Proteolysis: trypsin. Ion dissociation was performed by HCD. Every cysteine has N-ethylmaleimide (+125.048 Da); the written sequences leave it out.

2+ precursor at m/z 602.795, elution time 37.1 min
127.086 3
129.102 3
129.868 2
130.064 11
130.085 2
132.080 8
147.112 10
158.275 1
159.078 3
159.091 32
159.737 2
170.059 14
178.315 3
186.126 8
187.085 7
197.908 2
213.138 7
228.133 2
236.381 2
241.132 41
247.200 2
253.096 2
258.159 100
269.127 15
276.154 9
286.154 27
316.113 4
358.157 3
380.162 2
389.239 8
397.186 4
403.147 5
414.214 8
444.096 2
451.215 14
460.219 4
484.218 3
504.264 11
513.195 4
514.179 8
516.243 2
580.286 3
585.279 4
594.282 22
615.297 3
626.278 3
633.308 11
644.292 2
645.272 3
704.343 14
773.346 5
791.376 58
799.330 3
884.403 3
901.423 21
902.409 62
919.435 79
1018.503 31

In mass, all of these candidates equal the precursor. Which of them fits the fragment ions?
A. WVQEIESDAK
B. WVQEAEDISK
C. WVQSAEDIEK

Final answer: C, WVQSAEDIEK. Matched b and y ions: 7 for A, 7 for B and 12 for C.

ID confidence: 0.99
Identified fragments:
  147.112 y1
  276.154 y2
  389.239 y3
  504.264 y4
  633.308 y5
  704.343 y6
  791.376 y7
  919.435 y8
  460.219 y8 2+
  1018.503 y9
  286.154 b2
  414.214 b3
  129.102 y1-H2O
  130.085 y1-NH3
  615.297 y5-H2O
  901.423 y8-H2O
  902.409 y8-NH3
  451.215 y8-H2O 2+
  397.186 b3-NH3
  484.218 b4-NH3
  799.330 b7-NH3
  258.159 a2
  594.282 prec-NH3 2+
  159.078 SA internal
  228.133 VQ internal
  316.113 AED internal
  358.157 EDI internal
  403.147 SAED internal
  159.091 immonium W